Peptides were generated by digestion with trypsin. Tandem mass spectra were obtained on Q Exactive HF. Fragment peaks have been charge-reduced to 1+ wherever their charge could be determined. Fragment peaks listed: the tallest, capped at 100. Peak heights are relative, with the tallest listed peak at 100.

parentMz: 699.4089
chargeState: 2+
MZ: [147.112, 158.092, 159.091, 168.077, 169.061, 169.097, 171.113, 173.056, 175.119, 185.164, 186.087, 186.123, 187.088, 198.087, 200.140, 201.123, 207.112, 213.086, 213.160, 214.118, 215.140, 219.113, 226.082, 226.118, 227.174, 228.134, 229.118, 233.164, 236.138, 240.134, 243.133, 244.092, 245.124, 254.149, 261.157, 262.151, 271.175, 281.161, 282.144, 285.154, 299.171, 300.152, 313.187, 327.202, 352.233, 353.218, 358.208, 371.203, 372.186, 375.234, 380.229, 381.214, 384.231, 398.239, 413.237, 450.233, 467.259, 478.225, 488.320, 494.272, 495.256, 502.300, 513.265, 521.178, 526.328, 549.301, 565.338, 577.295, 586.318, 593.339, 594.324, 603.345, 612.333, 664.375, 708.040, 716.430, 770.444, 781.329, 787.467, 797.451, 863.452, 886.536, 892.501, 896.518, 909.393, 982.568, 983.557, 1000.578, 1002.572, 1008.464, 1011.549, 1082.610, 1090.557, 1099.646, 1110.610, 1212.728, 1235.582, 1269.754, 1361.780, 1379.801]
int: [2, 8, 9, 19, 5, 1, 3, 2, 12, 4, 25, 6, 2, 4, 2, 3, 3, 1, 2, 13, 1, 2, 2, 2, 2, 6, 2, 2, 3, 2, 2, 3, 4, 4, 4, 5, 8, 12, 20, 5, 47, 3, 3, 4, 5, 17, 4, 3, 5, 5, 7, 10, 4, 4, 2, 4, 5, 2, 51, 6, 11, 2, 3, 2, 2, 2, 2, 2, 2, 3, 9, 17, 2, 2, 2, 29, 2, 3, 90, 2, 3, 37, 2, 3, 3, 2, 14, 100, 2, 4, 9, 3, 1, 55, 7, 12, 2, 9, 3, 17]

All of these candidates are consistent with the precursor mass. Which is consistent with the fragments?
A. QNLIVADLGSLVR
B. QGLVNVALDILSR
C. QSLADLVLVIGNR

Answer: B
Matched b and y fragment ions: 4 for A, 15 for B and 2 for C.

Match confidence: 99%
Fragment matches: 175.119 [y1], 262.151 [y2], 375.234 [y3], 488.320 [y4], 603.345 [y5], 716.430 [y6], 787.467 [y7], 886.536 [y8], 1000.578 [y9], 1099.646 [y10], 1212.728 [y11], 1269.754 [y12], 186.087 [b2], 299.171 [b3], 398.239 [b4], 245.124 [y2-NH3], 358.208 [y3-NH3], 586.318 [y5-NH3], 770.444 [y7-NH3], 982.568 [y9-H2O], 983.557 [y9-NH3], 1082.610 [y10-NH3], 168.077 [b2-H2O], 169.061 [b2-NH3], 281.161 [b3-H2O], 282.144 [b3-NH3], 380.229 [b4-H2O], 381.214 [b4-NH3], 494.272 [b5-H2O], 495.256 [b5-NH3], 593.339 [b6-H2O], 594.324 [b6-NH3], 664.375 [b7-H2O], 158.092 [a2], 271.175 [a3], 171.113 [int GL], 185.164 [int LV-CO], 186.123 [int VN-CO], 201.123 [int LS], 213.160 [int LV], 214.118 [int VN], 227.174 [int IL], 229.118 [int LD], 285.154 [int NVA], 313.187 [int VNV], 327.202 [int LVN], 413.237 [int ALDI]